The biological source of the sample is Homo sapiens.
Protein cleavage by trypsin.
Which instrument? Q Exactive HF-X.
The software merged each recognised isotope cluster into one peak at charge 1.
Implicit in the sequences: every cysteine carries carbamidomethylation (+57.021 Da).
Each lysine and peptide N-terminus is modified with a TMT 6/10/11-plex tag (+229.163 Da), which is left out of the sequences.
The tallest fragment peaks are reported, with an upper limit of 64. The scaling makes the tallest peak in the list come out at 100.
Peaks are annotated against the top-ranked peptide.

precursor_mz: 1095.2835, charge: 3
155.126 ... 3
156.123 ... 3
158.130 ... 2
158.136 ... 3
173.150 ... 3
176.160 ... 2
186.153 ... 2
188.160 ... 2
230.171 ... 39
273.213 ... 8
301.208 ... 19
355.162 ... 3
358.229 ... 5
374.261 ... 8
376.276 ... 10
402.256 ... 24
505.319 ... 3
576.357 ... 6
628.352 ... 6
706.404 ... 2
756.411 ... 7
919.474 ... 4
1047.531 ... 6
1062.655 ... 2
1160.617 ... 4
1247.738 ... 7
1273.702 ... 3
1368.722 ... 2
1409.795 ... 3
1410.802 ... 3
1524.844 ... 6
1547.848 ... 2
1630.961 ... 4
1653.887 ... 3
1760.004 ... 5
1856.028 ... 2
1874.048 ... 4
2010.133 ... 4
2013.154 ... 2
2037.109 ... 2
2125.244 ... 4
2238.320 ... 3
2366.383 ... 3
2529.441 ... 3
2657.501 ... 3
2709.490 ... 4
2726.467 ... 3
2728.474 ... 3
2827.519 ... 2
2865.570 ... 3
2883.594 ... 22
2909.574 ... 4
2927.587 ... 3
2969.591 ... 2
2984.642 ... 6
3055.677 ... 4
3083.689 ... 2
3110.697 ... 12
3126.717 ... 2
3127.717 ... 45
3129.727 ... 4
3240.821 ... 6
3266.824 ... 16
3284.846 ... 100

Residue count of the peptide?
20 residues.

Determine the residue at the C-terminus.
The residue is lysine (K).

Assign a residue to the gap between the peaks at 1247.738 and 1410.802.
The distance between the peaks is 163.064, which fits the residue mass of tyrosine (Y), 163.063.

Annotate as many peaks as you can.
{"230.171": "cleaved tag", "273.213": "a1", "301.208": "b1", "355.162": "internal PEQ", "374.261": "a2", "376.276": "y1", "402.256": "b2", "505.319": "y2", "576.357": "y3", "628.352": "b4", "756.411": "b5", "919.474": "b6", "1047.531": "b7", "1062.655": "y5", "1160.617": "b8", "1247.738": "y7", "1273.702": "b9", "1410.802": "y8", "1524.844": "y9", "1630.961": "b10", "1653.887": "y10", "1760.004": "b11", "1856.028": "b12-H2O", "1874.048": "b12", "2037.109": "b13", "2865.570": "y18-NH3"}

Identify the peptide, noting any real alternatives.
ATPEQYQILKENYGQKEAEK
Estimated confidence: high
Other possibilities: -

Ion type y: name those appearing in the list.
y1, y2, y3, y5, y7, y8, y9 and y10.

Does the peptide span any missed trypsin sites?
2, after K10 and K16.